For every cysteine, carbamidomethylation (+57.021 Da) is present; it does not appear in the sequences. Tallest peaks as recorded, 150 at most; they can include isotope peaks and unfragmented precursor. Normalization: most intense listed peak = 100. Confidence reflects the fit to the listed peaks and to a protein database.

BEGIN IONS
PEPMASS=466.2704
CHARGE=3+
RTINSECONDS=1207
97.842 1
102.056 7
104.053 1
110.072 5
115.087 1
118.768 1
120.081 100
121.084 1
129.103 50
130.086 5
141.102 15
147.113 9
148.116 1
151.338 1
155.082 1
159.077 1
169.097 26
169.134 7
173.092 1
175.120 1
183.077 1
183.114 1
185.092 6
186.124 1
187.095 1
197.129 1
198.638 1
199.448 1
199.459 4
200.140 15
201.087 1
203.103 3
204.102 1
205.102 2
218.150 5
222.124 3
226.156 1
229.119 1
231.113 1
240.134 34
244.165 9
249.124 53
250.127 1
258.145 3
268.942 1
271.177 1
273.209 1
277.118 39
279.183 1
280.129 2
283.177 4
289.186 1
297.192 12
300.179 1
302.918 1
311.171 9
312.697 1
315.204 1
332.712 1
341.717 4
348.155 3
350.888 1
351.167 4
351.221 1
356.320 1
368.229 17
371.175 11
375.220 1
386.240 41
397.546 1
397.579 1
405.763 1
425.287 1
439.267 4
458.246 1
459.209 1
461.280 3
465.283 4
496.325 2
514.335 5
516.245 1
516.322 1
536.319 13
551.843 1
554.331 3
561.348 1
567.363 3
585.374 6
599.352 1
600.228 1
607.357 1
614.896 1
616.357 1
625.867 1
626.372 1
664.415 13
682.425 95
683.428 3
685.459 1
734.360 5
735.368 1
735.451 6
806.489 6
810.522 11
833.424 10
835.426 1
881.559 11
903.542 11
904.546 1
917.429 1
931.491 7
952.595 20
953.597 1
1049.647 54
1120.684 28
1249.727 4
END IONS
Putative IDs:
* FEAPAAKPAKPAAK [almost certain]
Modified residues: none
Calculated monoisotopic mass: 1395.7874 Da
Mass error: +1.4 ppm
Matched intensity: 80%
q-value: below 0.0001
Source protein: Oxaloacetate decarboxylase alpha chain (oadA, A0A0B7GW12)
Neutral mass: 1395.789 Da
Order not fixed by the main ion series: none
Peak labels:
m/z 102.06: E immonium
m/z 120.08: F immonium
m/z 121.08: F immonium 13C
m/z 129.10: y1-H2O
m/z 130.09: y1-NH3
m/z 141.10: internal AP-CO
m/z 147.11: y1
m/z 148.12: y1 13C
m/z 169.10: internal AP
m/z 173.09: internal EA-CO
m/z 183.08: internal EA-H2O
m/z 200.14: y2-H2O
m/z 201.09: internal EA
m/z 218.15: y2
m/z 226.16: internal KP
m/z 240.13: internal APA
m/z 249.12: a2
m/z 250.13: a2 13C
m/z 271.18: y3-H2O
m/z 277.12: b2
m/z 289.19: y3
m/z 297.19: internal AKP
m/z 311.17: internal APAA
m/z 341.72: y7 2+
m/z 348.16: b3
m/z 368.23: y4-H2O
m/z 386.24: y4
m/z 405.76: y8 2+
m/z 425.29: internal KPAK
m/z 465.28: internal PAAKP
m/z 514.34: y5
m/z 516.25: b5
m/z 536.32: internal PAAKPA
m/z 585.37: y6
m/z 616.36: y13-H2O 2+
m/z 682.43: y7
m/z 683.43: y7 13C
m/z 810.52: y8
m/z 881.56: y9
m/z 952.60: y10
m/z 953.60: y10 13C
m/z 1049.65: y11
m/z 1120.68: y12
m/z 1249.73: y13

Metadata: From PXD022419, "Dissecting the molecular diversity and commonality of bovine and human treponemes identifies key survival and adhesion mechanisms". Recorded for this sample: organism: Treponema phagedenis; material: cell pellet. The digestion used trypsin. Instrument | Q Exactive.